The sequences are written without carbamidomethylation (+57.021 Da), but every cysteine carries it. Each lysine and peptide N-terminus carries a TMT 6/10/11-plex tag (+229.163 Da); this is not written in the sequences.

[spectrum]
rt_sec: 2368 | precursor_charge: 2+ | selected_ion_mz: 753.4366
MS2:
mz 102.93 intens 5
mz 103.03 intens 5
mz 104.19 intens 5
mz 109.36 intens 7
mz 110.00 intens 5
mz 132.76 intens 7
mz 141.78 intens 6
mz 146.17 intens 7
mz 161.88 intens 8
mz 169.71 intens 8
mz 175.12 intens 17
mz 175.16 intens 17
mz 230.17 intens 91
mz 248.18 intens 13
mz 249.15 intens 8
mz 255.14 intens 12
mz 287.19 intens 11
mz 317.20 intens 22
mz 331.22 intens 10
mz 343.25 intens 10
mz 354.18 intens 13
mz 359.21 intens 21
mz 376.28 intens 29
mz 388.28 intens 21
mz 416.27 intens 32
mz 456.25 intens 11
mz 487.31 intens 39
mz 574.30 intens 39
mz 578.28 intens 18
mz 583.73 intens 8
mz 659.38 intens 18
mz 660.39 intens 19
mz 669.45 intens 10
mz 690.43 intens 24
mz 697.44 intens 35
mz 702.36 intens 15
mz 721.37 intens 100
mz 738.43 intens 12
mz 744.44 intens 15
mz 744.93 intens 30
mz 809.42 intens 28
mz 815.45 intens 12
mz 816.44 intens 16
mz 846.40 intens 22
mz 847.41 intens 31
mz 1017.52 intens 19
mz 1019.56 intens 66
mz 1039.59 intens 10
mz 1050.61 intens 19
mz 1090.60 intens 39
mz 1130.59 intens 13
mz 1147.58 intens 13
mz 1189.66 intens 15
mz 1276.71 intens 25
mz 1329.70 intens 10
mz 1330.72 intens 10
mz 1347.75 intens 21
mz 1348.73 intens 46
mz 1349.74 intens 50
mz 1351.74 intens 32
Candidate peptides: {"SVAPLPQQPSPR": "confident"}
PTMs: only the fixed ones; Explained intensity: 39%; Species: Felis catus; Measured neutral mass: 1504.859 Da; Order taken from the database: P4-L5, P6-Q8, P9-P11
Matched peaks: 175.12 is y1; 230.17 is tag ion; 255.14 is y2-NH3; 317.20 is b1; 354.18 is int PQQ; 388.28 is a2; 416.27 is b2; 456.25 is y4; 487.31 is b3; 669.45 is a5; 697.44 is b5; 744.93 is parent-NH3(2+); 809.42 is y7; 1019.56 is y9; 1050.61 is b8; 1090.60 is y10; 1189.66 is y11
Probably mixed in: TQDQISNIK [z=2] - 376.28 is y1; 574.30 is b3; 690.43 is y4; 702.36 is b4; 815.45 is b5

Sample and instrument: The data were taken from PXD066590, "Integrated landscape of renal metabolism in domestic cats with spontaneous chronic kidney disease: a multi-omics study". The sample derives from Felis catus. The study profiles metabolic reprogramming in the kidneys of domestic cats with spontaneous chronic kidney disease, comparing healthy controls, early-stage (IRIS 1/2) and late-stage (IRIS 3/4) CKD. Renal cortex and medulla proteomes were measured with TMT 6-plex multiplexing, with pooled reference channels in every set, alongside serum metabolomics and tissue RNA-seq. Experimental condition: material: kidney cortex. For digestion, trypsin was used. Measurements were performed with Orbitrap Fusion Lumos as the instrument.